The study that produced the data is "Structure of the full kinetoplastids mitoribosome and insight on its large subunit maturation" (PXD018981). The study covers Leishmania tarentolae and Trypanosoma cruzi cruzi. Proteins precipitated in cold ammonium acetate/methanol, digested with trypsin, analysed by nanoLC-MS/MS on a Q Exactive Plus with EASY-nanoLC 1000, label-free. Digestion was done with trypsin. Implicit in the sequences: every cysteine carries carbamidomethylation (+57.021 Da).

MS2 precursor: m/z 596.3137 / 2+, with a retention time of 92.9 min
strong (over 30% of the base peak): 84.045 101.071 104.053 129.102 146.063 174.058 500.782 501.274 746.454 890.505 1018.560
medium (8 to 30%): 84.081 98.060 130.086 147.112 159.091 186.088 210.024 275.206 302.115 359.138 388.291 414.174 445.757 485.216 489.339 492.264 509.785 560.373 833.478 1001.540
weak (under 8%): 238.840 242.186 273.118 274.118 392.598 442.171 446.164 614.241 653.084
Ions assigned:
m/z 147.11: y1
m/z 275.21: y2
m/z 388.29: y3
m/z 489.34: y4
m/z 560.37: y5
m/z 746.45: y6
m/z 833.48: y7
m/z 890.51: y8
m/z 445.76: y8++
m/z 1018.56: y9
m/z 509.79: y9++
m/z 174.06: b1
m/z 302.12: b2
m/z 359.14: b3
m/z 446.16: b4
m/z 129.10: y1-H2O
m/z 130.09: y1-NH3
m/z 1001.54: y9-NH3
m/z 500.78: y9-H2O++
m/z 501.27: y9-NH3++
m/z 614.24: b5-H2O
m/z 146.06: a1
m/z 274.12: a2
m/z 186.09: internal QG
m/z 242.19: internal LK
m/z 273.12: internal QGS
m/z 84.05: immonium Q-NH3
m/z 84.08: immonium K-NH3
m/z 101.07: immonium Q
m/z 104.05: immonium M
m/z 159.09: immonium W
Ranked matches:
1) (ac)-MQGSWATLKK	0.99
Modified residues: acetylation on the N-terminus; Chemical formula: C53H86N14O15S; Precursor error: +0.9 ppm; Explained intensity: 92%; Bonds covered: 9 of 9; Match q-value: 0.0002; Measured neutral mass: 1190.613 Da